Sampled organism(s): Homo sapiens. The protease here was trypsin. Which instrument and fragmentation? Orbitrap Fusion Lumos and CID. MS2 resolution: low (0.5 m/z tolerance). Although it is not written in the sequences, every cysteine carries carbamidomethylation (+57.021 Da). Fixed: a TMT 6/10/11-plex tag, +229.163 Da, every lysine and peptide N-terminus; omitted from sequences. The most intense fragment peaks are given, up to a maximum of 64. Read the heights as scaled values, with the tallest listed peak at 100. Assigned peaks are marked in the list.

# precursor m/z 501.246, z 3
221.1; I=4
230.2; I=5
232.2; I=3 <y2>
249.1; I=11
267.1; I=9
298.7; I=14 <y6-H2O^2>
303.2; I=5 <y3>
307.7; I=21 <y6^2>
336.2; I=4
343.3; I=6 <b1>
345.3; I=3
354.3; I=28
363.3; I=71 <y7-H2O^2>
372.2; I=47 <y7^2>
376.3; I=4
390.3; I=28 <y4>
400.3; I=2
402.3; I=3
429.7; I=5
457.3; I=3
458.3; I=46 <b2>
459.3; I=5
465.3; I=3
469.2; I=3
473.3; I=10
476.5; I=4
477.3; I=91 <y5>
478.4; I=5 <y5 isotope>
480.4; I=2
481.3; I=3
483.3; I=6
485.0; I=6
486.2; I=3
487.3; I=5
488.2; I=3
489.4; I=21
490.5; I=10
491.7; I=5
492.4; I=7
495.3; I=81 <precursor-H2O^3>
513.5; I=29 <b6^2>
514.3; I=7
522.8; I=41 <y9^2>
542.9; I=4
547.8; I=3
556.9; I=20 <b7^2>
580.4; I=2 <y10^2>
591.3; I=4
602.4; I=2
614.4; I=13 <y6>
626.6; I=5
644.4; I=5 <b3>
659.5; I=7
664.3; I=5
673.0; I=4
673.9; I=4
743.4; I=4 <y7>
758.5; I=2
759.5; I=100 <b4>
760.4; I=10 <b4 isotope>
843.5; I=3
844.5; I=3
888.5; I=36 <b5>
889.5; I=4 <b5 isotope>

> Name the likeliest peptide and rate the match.
LDWDEHSSAGR (high, 99%)

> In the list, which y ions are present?
y2, y3, y4, y5, y6, y7, y9 and y10.